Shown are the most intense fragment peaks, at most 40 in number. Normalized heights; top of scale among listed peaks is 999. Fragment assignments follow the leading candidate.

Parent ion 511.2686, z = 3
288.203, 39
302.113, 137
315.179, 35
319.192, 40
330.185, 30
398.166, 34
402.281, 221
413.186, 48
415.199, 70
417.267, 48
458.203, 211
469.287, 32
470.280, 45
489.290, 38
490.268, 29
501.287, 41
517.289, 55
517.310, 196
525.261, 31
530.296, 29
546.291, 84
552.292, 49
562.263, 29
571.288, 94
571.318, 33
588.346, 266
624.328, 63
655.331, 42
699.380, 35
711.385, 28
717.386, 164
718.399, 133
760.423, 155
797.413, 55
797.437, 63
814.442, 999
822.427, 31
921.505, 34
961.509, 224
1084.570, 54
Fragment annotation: 402.281 -> y3 | 517.310 -> y4 | 588.346 -> y5 | 717.386 -> y6 | 814.442 -> y7 | 961.509 -> y8 | 458.203 -> b3 | 571.288 -> b4 | 571.318 -> y5-NH3 | 699.380 -> y6-H2O | 315.179 -> a2 | 302.113 -> internal WD | 415.199 -> internal WDL | 562.263 -> internal WDLF
Match: (+57.02)-VWDLFPEADKVR (moderate)

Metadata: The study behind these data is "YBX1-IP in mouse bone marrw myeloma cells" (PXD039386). Sample species: Mus musculus. Proteins were cut into peptides with trypsin. MS instrument: Q Exactive HF | fragmentation: CID.